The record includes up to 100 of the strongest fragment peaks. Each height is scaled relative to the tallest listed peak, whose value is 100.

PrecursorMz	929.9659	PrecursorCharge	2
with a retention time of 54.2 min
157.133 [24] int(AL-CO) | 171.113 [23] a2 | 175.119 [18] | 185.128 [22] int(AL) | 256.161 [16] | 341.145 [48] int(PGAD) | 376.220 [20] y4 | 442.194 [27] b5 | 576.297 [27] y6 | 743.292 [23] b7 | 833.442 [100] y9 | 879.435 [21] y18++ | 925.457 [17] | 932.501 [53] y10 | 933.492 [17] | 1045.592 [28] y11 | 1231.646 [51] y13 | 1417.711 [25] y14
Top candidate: TPGADWDALVGSLAEGATK (confidence 99%)
PTMs: none
Calculated monoisotopic mass: 1857.9109 Da
Bond coverage: 9 of 18
Protein: Beta-lactamase class C (RAM_43420, A0A9R0P6Q0)
Location: 120-138
Neutral mass: 1857.917 Da

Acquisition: The origin of the sample is Amycolatopsis mediterranei S699. The digestion used trypsin. Measured on Q Exactive.